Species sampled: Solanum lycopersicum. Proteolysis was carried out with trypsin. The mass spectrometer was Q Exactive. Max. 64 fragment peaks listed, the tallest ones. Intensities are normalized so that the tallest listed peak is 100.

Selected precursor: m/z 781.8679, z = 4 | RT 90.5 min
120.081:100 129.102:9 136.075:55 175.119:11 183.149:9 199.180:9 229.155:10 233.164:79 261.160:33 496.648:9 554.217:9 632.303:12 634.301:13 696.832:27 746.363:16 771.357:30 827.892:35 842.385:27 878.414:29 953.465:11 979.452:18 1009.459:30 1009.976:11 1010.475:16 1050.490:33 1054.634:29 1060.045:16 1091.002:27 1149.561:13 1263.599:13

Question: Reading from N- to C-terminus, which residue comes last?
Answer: R, that is, arginine.

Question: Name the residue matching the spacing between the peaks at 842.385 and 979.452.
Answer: The distance between the peaks is 137.067, which fits the residue mass of histidine (H), 137.059.

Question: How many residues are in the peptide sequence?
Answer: Its length is 27 residues.

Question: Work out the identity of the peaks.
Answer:
m/z 120.08: immonium F
m/z 136.08: immonium Y
m/z 175.12: y1
m/z 233.16: a2
m/z 261.16: b2
m/z 632.30: y11^2+
m/z 634.30: y5
m/z 696.83: y12^2+
m/z 746.36: y13^2+
m/z 771.36: y6
m/z 827.89: y14^2+
m/z 842.39: y7
m/z 878.41: y15^2+
m/z 979.45: y8
m/z 1009.46: y17^2+
m/z 1050.49: y9
m/z 1091.00: y18^2+
m/z 1149.56: y10
m/z 1263.60: y11

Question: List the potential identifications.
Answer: {"FIIGDGNNLYDFTYVENVAHAHVC[Carbamidomethyl]AER": 0.99}

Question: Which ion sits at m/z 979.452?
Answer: m/z 979.452 is y8: the last 8 residues (HAHVCAER), charge 1+.